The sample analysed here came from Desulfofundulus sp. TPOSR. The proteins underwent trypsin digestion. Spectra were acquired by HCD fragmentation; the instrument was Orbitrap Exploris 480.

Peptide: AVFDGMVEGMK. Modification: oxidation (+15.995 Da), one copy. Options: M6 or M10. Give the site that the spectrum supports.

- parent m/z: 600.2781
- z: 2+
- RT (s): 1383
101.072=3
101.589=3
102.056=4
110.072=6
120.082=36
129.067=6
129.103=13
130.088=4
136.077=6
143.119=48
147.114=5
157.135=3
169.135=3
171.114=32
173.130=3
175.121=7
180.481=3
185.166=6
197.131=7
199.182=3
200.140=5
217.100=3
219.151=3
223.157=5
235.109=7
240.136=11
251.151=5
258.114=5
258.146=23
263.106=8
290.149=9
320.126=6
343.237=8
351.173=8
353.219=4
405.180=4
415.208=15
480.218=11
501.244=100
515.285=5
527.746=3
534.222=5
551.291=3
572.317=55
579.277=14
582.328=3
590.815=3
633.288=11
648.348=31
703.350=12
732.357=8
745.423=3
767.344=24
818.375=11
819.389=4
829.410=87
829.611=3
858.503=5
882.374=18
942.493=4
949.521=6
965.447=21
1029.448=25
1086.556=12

On the basis of y5++ at 290.149, y4 at 480.218 and y5 at 579.277, the site that fits is M10, not M6. The peptide is AVFDGMVEGM(+15.99)K; the site is M10.

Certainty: 0.99
Annotation: 102.056 imm E; 120.082 imm F; 129.103 y1-H2O; 130.088 y1-NH3; 143.119 a2; 147.114 y1; 171.114 b2; 258.146 y5-CH4SO++; 290.149 y5++; 320.126 int. FDG; 351.173 y3; 415.208 b4-H2O; 480.218 y4; 515.285 y5-CH4SO; 579.277 y5; 703.350 y7-CH4SO; 767.344 y7; 818.375 y8-CH4SO; 882.374 y8; 965.447 y9-CH4SO; 1029.448 y9